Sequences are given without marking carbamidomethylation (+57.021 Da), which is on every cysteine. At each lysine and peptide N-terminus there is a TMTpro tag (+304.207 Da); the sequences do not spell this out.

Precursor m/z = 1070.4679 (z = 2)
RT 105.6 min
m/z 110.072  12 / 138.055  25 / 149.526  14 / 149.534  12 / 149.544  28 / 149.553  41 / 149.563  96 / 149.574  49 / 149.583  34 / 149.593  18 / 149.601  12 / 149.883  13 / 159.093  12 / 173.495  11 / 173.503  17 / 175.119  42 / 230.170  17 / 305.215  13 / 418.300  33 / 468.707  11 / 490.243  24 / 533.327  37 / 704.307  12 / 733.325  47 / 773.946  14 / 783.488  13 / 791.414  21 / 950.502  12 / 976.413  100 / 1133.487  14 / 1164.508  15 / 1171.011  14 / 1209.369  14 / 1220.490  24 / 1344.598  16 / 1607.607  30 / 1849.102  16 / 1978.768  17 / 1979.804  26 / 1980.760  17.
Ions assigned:
| m/z | ion |
|---|---|
| 175.12 | y1 +R |
| 490.24 | y3 +WE |
| 733.33 | y6 +GGE |
| 976.41 | y8 +NE |
| 1220.49 | y10 +ED |
| 1607.61 | y13 +EEE |
| 418.30 | b1 +L |
| 533.33 | b2 +D |
| 791.41 | b4 +EE |
| 159.09 | Imm-W |
| 305.22 | cleaved tag |
Sequence: LDEEEEDNEGGEWER (confident, 99%)
Modified residues: only the fixed ones | Elemental formula: C82[13C]7H131N21[15N]2O38 | Calculated mass: 2138.9201 Da | Share of listed intensity explained: 38% | Bonds covered: 8 of 14 | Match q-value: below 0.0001 | Organism: Mus musculus | Measured neutral mass: 2138.921 Da

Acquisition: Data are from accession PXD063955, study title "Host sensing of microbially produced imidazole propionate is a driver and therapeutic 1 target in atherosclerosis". Material from Mus musculus was analysed. Digestion was done with trypsin. Peptides were fragmented with HCD and the spectra were recorded on Orbitrap Fusion.